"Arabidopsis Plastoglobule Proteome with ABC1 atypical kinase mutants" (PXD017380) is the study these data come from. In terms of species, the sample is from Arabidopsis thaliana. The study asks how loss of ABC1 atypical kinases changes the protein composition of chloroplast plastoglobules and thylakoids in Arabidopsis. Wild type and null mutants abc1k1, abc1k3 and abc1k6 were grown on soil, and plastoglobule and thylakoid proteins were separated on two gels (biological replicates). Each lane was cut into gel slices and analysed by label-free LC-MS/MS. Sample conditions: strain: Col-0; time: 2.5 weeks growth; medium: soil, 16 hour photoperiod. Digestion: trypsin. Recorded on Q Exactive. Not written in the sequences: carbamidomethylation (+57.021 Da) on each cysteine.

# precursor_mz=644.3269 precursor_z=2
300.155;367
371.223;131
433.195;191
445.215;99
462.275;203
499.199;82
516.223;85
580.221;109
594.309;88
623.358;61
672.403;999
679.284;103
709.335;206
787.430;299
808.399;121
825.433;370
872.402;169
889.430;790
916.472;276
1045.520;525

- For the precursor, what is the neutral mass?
  Mass (neutral) 1286.639 Da, computed as (m/z − 1.00728) × 2.

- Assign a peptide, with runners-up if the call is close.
  1. ELEEDPISLSR, near certain, 99%

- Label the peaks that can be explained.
  672.403 -> y6, 1045.520 -> y9, 787.430 -> y7, 916.472 -> y8

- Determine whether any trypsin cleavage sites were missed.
  Missed sites: 0.

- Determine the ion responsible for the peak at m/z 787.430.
  That's y7 at m/z 787.430, in other words the last 7 residues (DPISLSR), charge 1+.

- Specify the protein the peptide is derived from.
  Cysteine--tRNA ligase, chloroplastic/mitochondrial (SYCO, F4IPY2), residues 143 to 153 (not unique: other genes encoding it, 1).